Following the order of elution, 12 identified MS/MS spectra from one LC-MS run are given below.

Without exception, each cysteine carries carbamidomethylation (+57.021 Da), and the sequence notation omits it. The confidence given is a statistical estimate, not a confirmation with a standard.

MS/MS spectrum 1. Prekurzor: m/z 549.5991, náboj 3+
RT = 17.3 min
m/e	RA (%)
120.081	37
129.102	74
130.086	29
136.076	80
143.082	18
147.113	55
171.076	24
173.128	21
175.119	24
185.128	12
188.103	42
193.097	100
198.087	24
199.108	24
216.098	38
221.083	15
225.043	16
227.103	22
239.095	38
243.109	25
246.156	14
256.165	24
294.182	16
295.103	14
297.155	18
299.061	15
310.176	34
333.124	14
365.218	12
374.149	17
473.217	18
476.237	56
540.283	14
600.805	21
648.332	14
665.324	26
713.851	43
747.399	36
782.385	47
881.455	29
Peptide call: GYPEADKYRDFSAK - probable
Matched intensity: 43%
Source protein: Multiprotein complex assembly protein (VSAL_I2048, B6EHS0)
Residues: 195-208
Observed mass: 1645.775 Da
Annotated peaks: 120.081 [Imm-F]; 129.102 [y(1)-H2O]; 130.086 [y(1)-NH3]; 136.076 [Imm-Y]; 147.113 [y(1)]; 193.097 [a(2)]; 476.237 [y(12)(3+)]; 600.805 [y(10)(2+)]; 665.324 [y(11)(2+)]; 713.851 [y(12)(2+)]

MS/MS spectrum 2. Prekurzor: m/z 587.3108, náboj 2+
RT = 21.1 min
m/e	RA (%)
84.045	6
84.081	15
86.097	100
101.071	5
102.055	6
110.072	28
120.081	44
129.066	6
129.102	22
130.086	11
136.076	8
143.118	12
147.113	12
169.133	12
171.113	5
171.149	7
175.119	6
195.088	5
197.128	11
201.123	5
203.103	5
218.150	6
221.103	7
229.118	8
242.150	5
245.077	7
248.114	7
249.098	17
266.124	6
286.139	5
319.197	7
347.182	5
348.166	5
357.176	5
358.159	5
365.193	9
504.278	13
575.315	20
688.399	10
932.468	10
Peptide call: AGIDELAGQTAK - secure
Matched intensity: 62%
Source protein: Aspartate-semialdehyde dehydrogenase (asd, B6EIW4)
Residues: 167-178
Observed mass: 1172.607 Da
Annotated peaks: 84.045 [Imm-E-H2O]; 84.081 [Imm-K-NH3]; 86.097 [Imm-L/I]; 101.071 [a(2)]; 102.055 [Imm-E]; 129.066 [b(2)]; 129.102 [y(1)-H2O]; 130.086 [y(1)-NH3]; 143.118 [GI-CO internal]; 147.113 [y(1)]; 171.113 [GI internal]; 201.123 [y(2)-NH3]; 218.150 [y(2)]; 229.118 [ID internal]; 242.150 [b(3)]; 245.077 [DE internal]; 286.139 [GID internal]; 319.197 [y(3)]; 357.176 [b(4)]; 358.159 [IDE internal]; 504.278 [y(5)]; 575.315 [y(6)]; 688.399 [y(7)]; 932.468 [y(9)]

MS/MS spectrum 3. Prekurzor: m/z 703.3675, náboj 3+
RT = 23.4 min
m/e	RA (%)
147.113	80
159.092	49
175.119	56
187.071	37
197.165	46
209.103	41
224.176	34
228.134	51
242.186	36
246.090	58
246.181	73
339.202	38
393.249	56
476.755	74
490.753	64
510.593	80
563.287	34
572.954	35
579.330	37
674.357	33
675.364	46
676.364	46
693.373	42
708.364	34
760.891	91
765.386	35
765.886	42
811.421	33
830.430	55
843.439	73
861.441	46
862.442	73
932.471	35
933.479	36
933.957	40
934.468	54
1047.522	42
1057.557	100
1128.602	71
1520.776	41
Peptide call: KLNMTPTGHAGGIHNWFVK - secure
Matched intensity: 62%
Source protein: Protein PmbA (Protein TldE) (pmbA, B6EM96)
Residues: 333-351
Observed mass: 2107.081 Da
Annotated peaks: 147.113 [y(1)]; 159.092 [Imm-W]; 209.103 [HA internal]; 224.176 [b(2)-H2O]; 228.134 [LN internal]; 242.186 [b(2)]; 246.090 [NM internal]; 246.181 [y(2)]; 339.202 [b(3)-NH3]; 393.249 [y(3)]; 490.753 [b(9)(2+)]; 579.330 [y(4)]; 693.373 [y(5)]; 708.364 [b(14)(2+)]; 760.891 [y(14)(2+)]; 765.386 [b(15)(2+)]; 765.886 [b(15)(2+) iso1]; 811.421 [y(15)(2+)]; 830.430 [y(6)]; 843.439 [b(8)]; 933.957 [y(17)(2+)]; 1057.557 [y(9)]; 1128.602 [y(10)]; 1520.776 [y(14)]

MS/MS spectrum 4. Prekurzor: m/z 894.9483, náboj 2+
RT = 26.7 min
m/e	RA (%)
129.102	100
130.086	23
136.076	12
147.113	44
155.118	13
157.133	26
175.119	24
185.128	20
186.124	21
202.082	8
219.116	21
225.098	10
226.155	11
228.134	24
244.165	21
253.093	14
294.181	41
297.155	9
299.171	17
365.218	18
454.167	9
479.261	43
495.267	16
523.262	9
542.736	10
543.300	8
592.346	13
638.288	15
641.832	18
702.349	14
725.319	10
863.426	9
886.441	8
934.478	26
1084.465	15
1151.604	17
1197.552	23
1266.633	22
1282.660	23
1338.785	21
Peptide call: AINSHDSSTNGLINAFK - secure
Matched intensity: 71%
Source protein: Glucose-6-phosphate isomerase (pgi, B6ELK8)
Residues: 530-546
Observed mass: 1787.882 Da
Annotated peaks: 129.102 [y(1)-H2O]; 130.086 [y(1)-NH3]; 147.113 [y(1)]; 157.133 [a(2)]; 185.128 [b(2)]; 202.082 [NS internal]; 225.098 [SH internal]; 228.134 [IN internal]; 253.093 [HD internal]; 294.181 [y(2)]; 299.171 [b(3)]; 365.218 [y(3)]; 454.167 [NSHD internal]; 479.261 [y(4)]; 495.267 [a(5)]; 523.262 [b(5)]; 542.736 [b(11)(2+)]; 592.346 [y(5)]; 638.288 [b(6)]; 702.349 [y(13)(2+)]; 725.319 [b(7)]; 886.441 [precursor-NH3(2+)]; 1084.465 [b(11)]; 1151.604 [y(11)]; 1197.552 [b(12)]; 1266.633 [y(12)]

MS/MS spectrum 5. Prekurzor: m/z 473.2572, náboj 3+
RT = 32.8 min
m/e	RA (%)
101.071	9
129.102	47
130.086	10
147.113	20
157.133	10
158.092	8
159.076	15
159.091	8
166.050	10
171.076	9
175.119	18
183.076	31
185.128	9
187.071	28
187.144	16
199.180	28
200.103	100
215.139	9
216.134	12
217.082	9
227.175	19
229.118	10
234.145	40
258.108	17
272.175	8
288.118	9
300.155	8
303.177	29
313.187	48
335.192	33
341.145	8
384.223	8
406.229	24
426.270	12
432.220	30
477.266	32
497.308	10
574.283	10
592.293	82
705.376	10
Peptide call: AQILADTLDAATSK - secure
Matched intensity: 84%
Source protein: Isocitrate dehydrogenase [NADP] (icd, B6EIM0)
Residues: 628-641
Observed mass: 1416.750 Da
Annotated peaks: 101.071 [Imm-Q]; 129.102 [y(1)-H2O]; 130.086 [y(1)-NH3]; 147.113 [y(1)]; 157.133 [LA-CO internal]; 159.076 [AD-CO internal]; 183.076 [b(2)-NH3]; 185.128 [LA internal]; 187.071 [AD internal]; 187.144 [TL-CO internal]; 199.180 [IL-CO internal]; 200.103 [b(2)]; 215.139 [TL internal]; 216.134 [y(2)-H2O]; 217.082 [DT internal]; 227.175 [IL internal]; 229.118 [LD internal]; 234.145 [y(2)]; 258.108 [DAA internal]; 288.118 [ADT internal]; 300.155 [LAD internal]; 313.187 [b(3)]; 335.192 [y(3)]; 406.229 [y(4)]; 426.270 [b(4)]; 477.266 [y(5)]; 497.308 [b(5)]; 574.283 [y(6)-H2O]; 592.293 [y(6)]; 705.376 [y(7)]

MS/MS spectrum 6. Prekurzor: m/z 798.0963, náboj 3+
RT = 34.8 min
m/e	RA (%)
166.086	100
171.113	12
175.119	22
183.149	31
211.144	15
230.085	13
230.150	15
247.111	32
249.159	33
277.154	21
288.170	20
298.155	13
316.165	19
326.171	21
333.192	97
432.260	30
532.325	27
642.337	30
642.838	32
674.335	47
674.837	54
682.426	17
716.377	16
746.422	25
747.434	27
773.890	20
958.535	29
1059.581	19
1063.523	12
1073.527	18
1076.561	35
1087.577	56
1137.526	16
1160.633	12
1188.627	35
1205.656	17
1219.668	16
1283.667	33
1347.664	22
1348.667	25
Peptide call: IYVRPLSEETKDDVTTIVWK - secure
Matched intensity: 42%
Source protein: Penicillin-binding protein 1A (mrcA, B6EM36)
Residues: 409-428
Observed mass: 2391.267 Da
Annotated peaks: 249.159 [a(2)]; 277.154 [b(2)]; 316.165 [y(2)-NH3]; 333.192 [y(2)]; 432.260 [y(3)]; 532.325 [b(4)]; 716.377 [b(12)(2+)]; 747.434 [y(6)]; 773.890 [b(13)(2+)]; 958.535 [b(8)]; 1059.581 [a(9)]; 1076.561 [y(9)]; 1087.577 [b(9)]; 1160.633 [a(10)]; 1188.627 [b(10)]

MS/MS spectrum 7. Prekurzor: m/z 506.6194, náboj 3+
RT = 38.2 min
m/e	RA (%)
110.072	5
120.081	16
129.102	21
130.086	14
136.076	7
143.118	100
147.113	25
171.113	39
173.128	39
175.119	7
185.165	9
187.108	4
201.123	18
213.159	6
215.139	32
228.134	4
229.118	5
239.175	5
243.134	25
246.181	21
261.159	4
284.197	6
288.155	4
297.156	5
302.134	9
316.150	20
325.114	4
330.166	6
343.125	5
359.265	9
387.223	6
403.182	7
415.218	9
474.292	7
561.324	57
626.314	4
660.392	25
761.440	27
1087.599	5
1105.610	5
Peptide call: AVIESSGLTVSDIVK - secure
Matched intensity: 89%
Source protein: Endoribonuclease L-PSP (VSAL_I0517, B6EMC1)
Residues: 59-73
Observed mass: 1516.836 Da
Annotated peaks: 129.102 [y(1)-H2O]; 130.086 [y(1)-NH3]; 143.118 [a(2)]; 147.113 [y(1)]; 171.113 [b(2)]; 173.128 [TV-CO internal]; 185.165 [VI-CO internal]; 187.108 [VS internal]; 201.123 [TV internal]; 213.159 [VI internal]; 215.139 [LT internal]; 229.118 [DI internal]; 243.134 [IE internal]; 246.181 [y(2)]; 284.197 [b(3)]; 288.155 [TVS internal]; 302.134 [VSD internal]; 316.150 [SDI internal]; 330.166 [IES internal]; 359.265 [y(3)]; 403.182 [TVSD internal]; 415.218 [VSDI internal]; 474.292 [y(4)]; 561.324 [y(5)]; 626.314 [b(7)-H2O]; 660.392 [y(6)]; 761.440 [y(7)]; 1087.599 [y(11)-H2O]; 1105.610 [y(11)]

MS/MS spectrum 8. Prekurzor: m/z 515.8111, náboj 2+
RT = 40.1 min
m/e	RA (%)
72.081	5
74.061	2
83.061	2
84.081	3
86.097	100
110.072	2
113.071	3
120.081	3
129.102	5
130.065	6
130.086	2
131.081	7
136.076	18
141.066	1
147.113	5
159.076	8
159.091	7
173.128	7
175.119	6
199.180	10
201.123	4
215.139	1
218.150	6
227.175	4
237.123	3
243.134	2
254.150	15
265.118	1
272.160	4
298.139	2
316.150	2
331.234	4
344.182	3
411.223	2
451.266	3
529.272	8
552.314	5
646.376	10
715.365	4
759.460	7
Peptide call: ASLLESVLAK - secure
Matched intensity: 71%
Source protein: UDP-N-acetylglucosamine 1-carboxyvinyltransferase (murA, B6EMB5)
Residues: 257-266
Observed mass: 1029.608 Da
Annotated peaks: 72.081 [Imm-V]; 84.081 [Imm-K-NH3]; 86.097 [Imm-L/I]; 129.102 [y(1)-H2O]; 130.086 [y(1)-NH3]; 131.081 [a(2)]; 141.066 [b(2)-H2O]; 147.113 [y(1)]; 159.076 [b(2)]; 199.180 [LL-CO internal]; 201.123 [y(2)-NH3]; 215.139 [LE-CO internal]; 218.150 [y(2)]; 227.175 [LL internal]; 243.134 [LE internal]; 254.150 [b(3)-H2O]; 272.160 [b(3)]; 298.139 [ESV-H2O internal]; 316.150 [ESV internal]; 331.234 [y(3)]; 646.376 [y(6)]; 759.460 [y(7)]

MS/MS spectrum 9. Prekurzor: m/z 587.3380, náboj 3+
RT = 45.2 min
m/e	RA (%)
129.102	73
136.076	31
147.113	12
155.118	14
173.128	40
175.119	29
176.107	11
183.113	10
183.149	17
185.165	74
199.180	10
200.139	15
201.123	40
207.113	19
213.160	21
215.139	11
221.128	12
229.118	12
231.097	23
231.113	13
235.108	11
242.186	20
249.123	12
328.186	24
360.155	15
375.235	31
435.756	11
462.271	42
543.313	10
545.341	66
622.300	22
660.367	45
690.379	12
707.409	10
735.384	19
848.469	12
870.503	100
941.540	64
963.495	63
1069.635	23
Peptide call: LSFTELKAPIDGIISR - secure
Matched intensity: 58%
Source protein: Organic solvent efflux pump (Periplasmic linker protein component) (VSAL_I1352, B6EKF3)
Residues: 150-165
Observed mass: 1758.992 Da
Annotated peaks: 173.128 [a(2)]; 175.119 [y(1)]; 183.113 [b(2)-H2O]; 200.139 [KA internal]; 201.123 [b(2)]; 207.113 [SF-CO internal]; 221.128 [FT-CO internal]; 229.118 [ID internal]; 231.097 [TE internal]; 231.113 [FT-H2O internal]; 235.108 [SF internal]; 242.186 [LK internal]; 249.123 [FT internal]; 375.235 [y(3)]; 435.756 [y(8)(2+)]; 462.271 [y(9)-H2O(2+)]; 545.341 [y(5)]; 660.367 [y(6)]; 870.503 [y(8)]; 941.540 [y(9)]; 1069.635 [y(10)]
Probable co-eluting peptide: VIDLICPFAK (2+), giving 147.113 [y(1)]; 213.160 [b(2)]; 328.186 [b(3)]; 622.300 [y(5)]; 735.384 [y(6)]; 848.469 [y(7)]; 963.495 [y(8)]

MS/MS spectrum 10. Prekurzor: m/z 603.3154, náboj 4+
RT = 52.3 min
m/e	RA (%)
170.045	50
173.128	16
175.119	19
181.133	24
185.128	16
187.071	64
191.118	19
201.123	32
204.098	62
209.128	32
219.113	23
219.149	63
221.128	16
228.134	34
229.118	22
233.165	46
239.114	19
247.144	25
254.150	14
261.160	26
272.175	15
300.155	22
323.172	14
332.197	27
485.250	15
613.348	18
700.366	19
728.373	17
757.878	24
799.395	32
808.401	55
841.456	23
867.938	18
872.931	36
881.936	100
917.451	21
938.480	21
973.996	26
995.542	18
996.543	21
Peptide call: FVTHKDISKDDIDTFIAFLNA - secure
Matched intensity: 78%
Source protein: L-allo-threonine aldolase (gly, B6ERK3)
Residues: 346-366
Observed mass: 2409.232 Da
Annotated peaks: 173.128 [VT-CO internal]; 185.128 [IA internal]; 187.071 [y(2)-NH3]; 191.118 [AF-CO internal]; 201.123 [VT internal]; 204.098 [y(2)]; 219.113 [AF internal]; 219.149 [a(2)]; 228.134 [LN internal]; 229.118 [DI internal]; 233.165 [FI-CO internal]; 239.114 [TH internal]; 247.144 [b(2)]; 261.160 [FI internal]; 300.155 [y(3)-NH3]; 332.197 [FIA internal]; 485.250 [b(4)]; 613.348 [b(5)]; 700.366 [b(12)(2+)]; 728.373 [b(6)]; 757.878 [b(13)(2+)]; 799.395 [b(14)-H2O(2+)]; 808.401 [b(14)(2+)]; 841.456 [b(7)]; 872.931 [b(15)-H2O(2+)]; 881.936 [b(15)(2+)]; 938.480 [b(16)(2+)]; 973.996 [b(17)(2+)]

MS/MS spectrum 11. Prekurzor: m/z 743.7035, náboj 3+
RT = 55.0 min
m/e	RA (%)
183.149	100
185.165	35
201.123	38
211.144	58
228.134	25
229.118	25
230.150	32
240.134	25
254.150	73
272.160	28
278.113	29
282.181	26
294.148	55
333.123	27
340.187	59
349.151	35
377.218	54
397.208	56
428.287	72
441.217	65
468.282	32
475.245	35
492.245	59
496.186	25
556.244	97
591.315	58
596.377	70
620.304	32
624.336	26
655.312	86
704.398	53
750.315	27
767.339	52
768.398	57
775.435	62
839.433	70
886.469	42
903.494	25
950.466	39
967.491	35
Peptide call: ASIYNAM(+15.99)PLEGVQALVDFM(+15.99)K - secure
Matched intensity: 70%
Source protein: Phosphoserine aminotransferase (serC, B6EHR4)
Residues: 334-353
Observed mass: 2228.089 Da
Annotated peaks: 230.150 [y(2)-CH4SO]; 254.150 [b(3)-H2O]; 272.160 [b(3)]; 294.148 [y(2)]; 333.123 [NAM(+15.99) internal]; 340.187 [PLE internal]; 349.151 [YNA internal]; 377.218 [y(3)-CH4SO]; 397.208 [PLEG internal]; 441.217 [y(3)]; 475.245 [y(8)-H2O(2+)]; 492.245 [y(4)-CH4SO]; 496.186 [YNAM(+15.99) internal]; 556.244 [y(4)]; 591.315 [y(5)-CH4SO]; 620.304 [b(6)]; 624.336 [PLEGVQ internal]; 655.312 [y(5)]; 704.398 [y(6)-CH4SO]; 750.315 [b(7)-NH3]; 767.339 [b(7)]; 768.398 [y(6)]; 775.435 [y(7)-CH4SO]; 839.433 [y(7)]; 903.494 [y(8)-CH4SO]; 950.466 [y(8)-NH3]; 967.491 [y(8)]

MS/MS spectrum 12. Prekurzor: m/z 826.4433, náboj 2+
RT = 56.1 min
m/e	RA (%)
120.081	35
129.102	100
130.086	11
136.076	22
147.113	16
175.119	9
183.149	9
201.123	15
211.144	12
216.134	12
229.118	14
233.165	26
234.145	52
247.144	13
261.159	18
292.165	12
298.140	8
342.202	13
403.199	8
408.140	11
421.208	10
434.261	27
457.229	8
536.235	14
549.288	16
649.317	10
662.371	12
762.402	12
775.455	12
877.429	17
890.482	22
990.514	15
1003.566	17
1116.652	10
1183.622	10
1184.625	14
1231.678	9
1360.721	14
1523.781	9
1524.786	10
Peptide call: KYEDLIDIIDSISK - secure
Matched intensity: 78%
Source protein: Membrane associated secretion system protein (tadG, B6ER02)
Residues: 184-197
Observed mass: 1650.872 Da
Annotated peaks: 129.102 [y(1)-H2O]; 130.086 [y(1)-NH3]; 136.076 [Imm-Y]; 147.113 [y(1)]; 201.123 [SI internal]; 216.134 [y(2)-H2O]; 229.118 [DL internal]; 234.145 [y(2)]; 292.165 [b(2)]; 342.202 [DLI internal]; 403.199 [b(3)-H2O]; 408.140 [YED internal]; 421.208 [b(3)]; 434.261 [y(4)]; 457.229 [DLID internal]; 536.235 [b(4)]; 549.288 [y(5)]; 649.317 [b(5)]; 662.371 [y(6)]; 762.402 [b(6)]; 775.455 [y(7)]; 877.429 [b(7)]; 890.482 [y(8)]; 990.514 [b(8)]; 1003.566 [y(9)]; 1116.652 [y(10)]; 1231.678 [y(11)]; 1360.721 [y(12)]; 1523.781 [y(13)]; 1524.786 [y(13) iso1]

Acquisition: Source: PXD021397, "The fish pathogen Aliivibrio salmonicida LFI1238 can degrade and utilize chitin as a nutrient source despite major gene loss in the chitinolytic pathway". Organism of origin: Aliivibrio salmonicida LFI1238. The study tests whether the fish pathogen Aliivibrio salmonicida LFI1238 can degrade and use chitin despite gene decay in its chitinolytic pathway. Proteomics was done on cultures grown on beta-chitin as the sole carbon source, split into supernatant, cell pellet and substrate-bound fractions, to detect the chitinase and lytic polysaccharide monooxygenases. Cleavage enzyme: trypsin. Data were collected with HCD fragmentation on Q Exactive.